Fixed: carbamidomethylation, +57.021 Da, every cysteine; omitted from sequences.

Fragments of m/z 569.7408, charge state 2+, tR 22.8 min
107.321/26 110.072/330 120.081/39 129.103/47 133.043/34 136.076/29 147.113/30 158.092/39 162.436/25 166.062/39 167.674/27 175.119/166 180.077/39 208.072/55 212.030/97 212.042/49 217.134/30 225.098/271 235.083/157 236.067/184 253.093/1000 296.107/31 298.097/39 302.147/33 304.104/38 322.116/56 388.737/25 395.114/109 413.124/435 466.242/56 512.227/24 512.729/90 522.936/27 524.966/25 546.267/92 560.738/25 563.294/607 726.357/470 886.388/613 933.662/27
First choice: DHCYPFSGR
Estimated confidence: 99%
Molecular formula: C49H67N15O15S; Calculated monoisotopic mass: 1137.4662 Da; Precursor error: +0.8 ppm; Matched intensity: 83%; Bond coverage: 6 of 8; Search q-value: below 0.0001; Protein match: Tubulointerstitial nephritis antigen-like (TINAGL1, Q9GZM7); Protein positions: 290-298; Neutral mass: 1137.467 Da; Cleavage: one end was not made by the enzyme; Order taken from the database: F6-G8
What each peak is: {"y_1": 175.119, "y_4": 466.242, "y_5": 563.294, "y_6": 726.357, "y_7": 886.388, "y_8^2": 512.227, "b_2": 253.093, "b_3": 413.124, "y_1-NH3": 158.092, "y_3-NH3": 302.147, "y_5-NH3": 546.267, "b_2-H2O": 235.083, "b_3-H2O": 395.114, "a_2": 225.098, "precursor-H2O^2": 560.738, "HC internal": 298.097, "immonium H": 110.072, "immonium F": 120.081, "immonium C(cam)": 133.043, "immonium Y": 136.076}

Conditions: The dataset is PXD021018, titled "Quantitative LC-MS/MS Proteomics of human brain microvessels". Species: Homo sapiens. Digestion was done with trypsin. MS instrument: Q Exactive HF | fragmentation: HCD.